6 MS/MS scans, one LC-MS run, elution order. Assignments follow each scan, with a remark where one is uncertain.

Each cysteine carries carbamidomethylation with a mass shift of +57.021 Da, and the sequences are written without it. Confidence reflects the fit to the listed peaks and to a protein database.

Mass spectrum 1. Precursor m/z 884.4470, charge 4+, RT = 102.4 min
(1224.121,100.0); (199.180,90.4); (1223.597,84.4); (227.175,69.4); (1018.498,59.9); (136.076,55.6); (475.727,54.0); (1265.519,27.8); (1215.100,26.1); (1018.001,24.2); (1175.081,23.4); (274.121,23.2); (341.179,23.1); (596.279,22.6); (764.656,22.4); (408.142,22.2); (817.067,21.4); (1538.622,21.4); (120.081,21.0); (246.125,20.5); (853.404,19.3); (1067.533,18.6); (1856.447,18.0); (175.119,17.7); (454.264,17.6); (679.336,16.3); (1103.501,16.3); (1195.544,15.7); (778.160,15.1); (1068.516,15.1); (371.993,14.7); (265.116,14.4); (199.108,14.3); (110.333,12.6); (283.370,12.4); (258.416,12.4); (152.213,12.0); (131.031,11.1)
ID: LLYEDPTAALPTNVTVTRPGVEASSPPWEEHR picked at isotope +2 (probable)
What each peak is: 175.119 (y1), 475.727 (y7^2+), 1195.544 (y10), 1018.001 (y18^2+), 1067.533 (y19^2+), 1175.081 (y21^2+), 1223.597 (y22^2+), 227.175 (b2), 1215.100 (y22-NH3^2+), 199.180 (a2), 199.108 (internal-PT), 341.179 (internal-PTAA), 408.142 (internal-YED), 454.264 (internal-PTAAL), 136.076 (imm Y), 1018.498 (y18^2+ M+1)

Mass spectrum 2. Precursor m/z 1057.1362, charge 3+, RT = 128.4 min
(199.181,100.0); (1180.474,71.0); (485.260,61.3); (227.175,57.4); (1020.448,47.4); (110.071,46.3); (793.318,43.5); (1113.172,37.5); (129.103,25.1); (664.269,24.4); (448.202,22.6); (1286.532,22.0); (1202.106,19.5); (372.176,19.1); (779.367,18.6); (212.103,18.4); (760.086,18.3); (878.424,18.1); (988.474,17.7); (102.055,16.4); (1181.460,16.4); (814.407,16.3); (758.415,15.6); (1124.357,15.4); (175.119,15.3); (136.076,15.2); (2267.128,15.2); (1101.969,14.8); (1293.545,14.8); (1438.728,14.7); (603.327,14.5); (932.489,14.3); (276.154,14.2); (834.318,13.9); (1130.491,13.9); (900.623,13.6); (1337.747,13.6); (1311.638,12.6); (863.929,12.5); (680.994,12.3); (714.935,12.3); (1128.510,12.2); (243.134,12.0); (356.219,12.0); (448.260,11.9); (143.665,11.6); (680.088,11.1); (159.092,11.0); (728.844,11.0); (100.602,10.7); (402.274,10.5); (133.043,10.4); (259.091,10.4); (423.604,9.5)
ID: LIEEISEVDCKDALEMICNLESEGDEK picked at isotope +1 (probable)
What each peak is: 276.154 (y2), 448.202 (y4), 664.269 (y6), 793.318 (y7), 1020.448 (y9), 1180.474 (y10), 1293.545 (y11), 227.175 (b2), 356.219 (b3), 485.260 (b4), 814.407 (b7), 129.103 (y1-H2O), 863.929 (b15-H2O^2+), 199.181 (a2), 243.134 (internal-IE), 259.091 (internal-EE), 372.176 (internal-IEE), 102.055 (imm E), 133.043 (imm C(cam))

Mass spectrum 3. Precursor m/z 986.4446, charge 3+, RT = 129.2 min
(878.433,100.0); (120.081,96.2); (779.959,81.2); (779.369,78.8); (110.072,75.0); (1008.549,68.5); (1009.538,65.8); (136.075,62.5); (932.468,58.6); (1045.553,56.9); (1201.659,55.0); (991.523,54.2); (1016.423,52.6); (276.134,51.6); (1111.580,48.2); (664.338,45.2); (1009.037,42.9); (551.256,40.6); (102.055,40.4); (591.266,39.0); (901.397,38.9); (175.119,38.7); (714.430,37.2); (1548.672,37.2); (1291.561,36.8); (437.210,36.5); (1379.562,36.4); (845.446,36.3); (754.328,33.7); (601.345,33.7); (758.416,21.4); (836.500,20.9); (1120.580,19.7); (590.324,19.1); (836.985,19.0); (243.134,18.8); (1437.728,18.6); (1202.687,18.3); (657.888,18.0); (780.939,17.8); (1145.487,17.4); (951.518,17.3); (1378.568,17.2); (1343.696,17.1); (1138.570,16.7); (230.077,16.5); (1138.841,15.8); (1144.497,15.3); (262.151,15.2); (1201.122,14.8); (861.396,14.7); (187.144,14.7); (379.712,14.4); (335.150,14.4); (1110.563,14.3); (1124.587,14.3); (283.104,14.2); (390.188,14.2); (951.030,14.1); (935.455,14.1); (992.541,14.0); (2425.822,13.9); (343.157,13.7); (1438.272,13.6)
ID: FQLDNQDSPSYIGLSFQDFYQQCR picked at isotope +1 (probable)
What each peak is: 175.119 (y1), 335.150 (y2), 591.266 (y4), 754.328 (y5), 901.397 (y6), 1016.423 (y7), 1291.561 (y9), 1378.568 (y10), 1548.672 (y12), 276.134 (b2), 120.081 (imm F), 136.075 (imm Y), 1379.562 (y10 M+1)

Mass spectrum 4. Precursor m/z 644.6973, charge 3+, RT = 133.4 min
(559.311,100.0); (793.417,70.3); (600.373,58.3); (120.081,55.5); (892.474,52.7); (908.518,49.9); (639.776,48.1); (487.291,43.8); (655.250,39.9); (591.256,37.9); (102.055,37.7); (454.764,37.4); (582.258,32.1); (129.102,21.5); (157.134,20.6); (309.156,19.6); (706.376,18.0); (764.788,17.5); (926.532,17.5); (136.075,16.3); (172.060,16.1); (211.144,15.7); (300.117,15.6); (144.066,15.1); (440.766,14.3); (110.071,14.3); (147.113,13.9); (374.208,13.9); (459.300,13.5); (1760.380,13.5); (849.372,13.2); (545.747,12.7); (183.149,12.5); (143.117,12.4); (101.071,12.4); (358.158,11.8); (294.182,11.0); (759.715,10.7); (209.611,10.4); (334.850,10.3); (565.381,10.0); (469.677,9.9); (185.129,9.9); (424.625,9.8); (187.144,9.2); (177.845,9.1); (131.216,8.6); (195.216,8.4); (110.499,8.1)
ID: LPLYLPQTLVSFPDSIK picked at isotope +1 (probable)
What each peak is: 147.113 (y1), 559.311 (y5), 706.376 (y6), 793.417 (y7), 892.474 (y8), 211.144 (b2), 487.291 (b4), 600.373 (b5), 926.532 (b8), 129.102 (y1-H2O), 908.518 (b8-H2O), 183.149 (a2), 300.117 (internal-PDS), 374.208 (internal-PLY), 101.071 (imm Q), 120.081 (imm F), 136.075 (imm Y)

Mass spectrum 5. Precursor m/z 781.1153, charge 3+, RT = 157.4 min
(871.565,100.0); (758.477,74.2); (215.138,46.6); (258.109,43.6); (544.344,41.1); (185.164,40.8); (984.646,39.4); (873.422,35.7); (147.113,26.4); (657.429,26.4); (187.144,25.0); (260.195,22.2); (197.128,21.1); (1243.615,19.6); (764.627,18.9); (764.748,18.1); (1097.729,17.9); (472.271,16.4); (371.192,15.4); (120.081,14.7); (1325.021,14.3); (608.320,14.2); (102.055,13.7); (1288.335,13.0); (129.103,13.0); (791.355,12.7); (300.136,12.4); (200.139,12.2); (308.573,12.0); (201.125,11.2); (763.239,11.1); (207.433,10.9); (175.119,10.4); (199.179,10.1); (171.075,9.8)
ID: ITSGLSEANIQELLLTLNGIIK picked at isotope +1 (confident)
What each peak is: 147.113 (y1), 260.195 (y2), 187.144 (y3^2+), 544.344 (y5), 657.429 (y6), 758.477 (y7), 871.565 (y8), 984.646 (y9), 1097.729 (y10), 215.138 (b2), 472.271 (b5), 873.422 (b9), 1243.615 (b12), 129.103 (y1-H2O), 197.128 (b2-H2O), 201.125 (internal-LS), 258.109 (internal-QE), 371.192 (internal-IQE), 102.055 (imm E)

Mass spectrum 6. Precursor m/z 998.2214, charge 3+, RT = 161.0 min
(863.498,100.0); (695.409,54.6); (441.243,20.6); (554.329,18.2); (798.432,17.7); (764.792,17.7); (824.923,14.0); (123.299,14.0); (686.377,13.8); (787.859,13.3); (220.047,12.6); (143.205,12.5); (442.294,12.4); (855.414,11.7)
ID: AAQVALLYLQELAEELSTALPAPPLSGPK picked at isotope +2 (possible)
What each peak is: 695.409 (y7), 863.498 (y9), 441.243 (b5), 554.329 (b6)

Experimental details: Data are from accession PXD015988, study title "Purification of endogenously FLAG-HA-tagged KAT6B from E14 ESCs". Sampled organism(s): Mus musculus. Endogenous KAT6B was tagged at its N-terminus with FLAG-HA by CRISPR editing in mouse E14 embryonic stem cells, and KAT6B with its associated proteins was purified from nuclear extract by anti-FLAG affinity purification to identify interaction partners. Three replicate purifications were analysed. Digestion of the proteins employed trypsin. Instrument used: Orbitrap Fusion Lumos. Fragmentation used: HCD.